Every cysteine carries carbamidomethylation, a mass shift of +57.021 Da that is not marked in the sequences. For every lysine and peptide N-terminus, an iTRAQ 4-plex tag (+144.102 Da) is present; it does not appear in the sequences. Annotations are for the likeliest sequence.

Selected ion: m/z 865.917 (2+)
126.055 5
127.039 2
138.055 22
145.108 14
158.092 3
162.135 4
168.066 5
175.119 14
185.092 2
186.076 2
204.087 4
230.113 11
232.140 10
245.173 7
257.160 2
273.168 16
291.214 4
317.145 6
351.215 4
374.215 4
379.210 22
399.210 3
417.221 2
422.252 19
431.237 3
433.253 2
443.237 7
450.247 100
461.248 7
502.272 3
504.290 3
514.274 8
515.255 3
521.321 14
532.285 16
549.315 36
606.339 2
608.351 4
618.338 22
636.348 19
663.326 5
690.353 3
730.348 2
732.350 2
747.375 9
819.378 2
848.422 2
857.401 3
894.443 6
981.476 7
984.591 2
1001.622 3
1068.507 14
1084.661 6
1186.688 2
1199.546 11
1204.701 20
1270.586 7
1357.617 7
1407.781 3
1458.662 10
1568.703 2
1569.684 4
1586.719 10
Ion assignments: 175.119: y1 +R | 690.353: y8 | 747.375: y9 +G | 894.443: y10 +F | 981.476: y11 +S | 1068.507: y12 +S | 1270.586: y14 +AM | 1357.617: y15 +S | 1458.662: y16 +T | 273.168: b1 +Q | 374.215: b2 +T | 461.248: b3 +S | 532.285: b4 +A | 663.326: b5 +M | 1199.546: b11 | 158.092: y1-NH3 | 257.160: y2-NH3 | 730.348: y9-NH3 | 443.237: b3-H2O | 514.274: b4-H2O | 515.255: b4-NH3 | 732.350: b6-H2O | 819.378: b7-H2O | 245.173: a1 | 433.253: a3 | 504.290: a4 | 857.401: precursor-NH3^2 | 145.108: whole tag
Interpretation: QTSAMSSFGGTGGGSVR, confident, 99%
Molecular formula: C67[13C]3H115N22[15N]O26S
Theoretical neutral mass: 1729.8175 Da
Share of listed intensity explained: 34%
Backbone bonds with an ion: 11 of 16
Protein's organism: Mus musculus
Measured neutral mass: 1729.819 Da

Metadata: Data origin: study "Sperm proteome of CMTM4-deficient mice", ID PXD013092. The sample was prepared from Mus musculus. Recorded for this sample: material: sperm; itraq mix: Cmtm4 knockout and wild type. Digested with trypsin. The spectra were recorded on Q Exactive.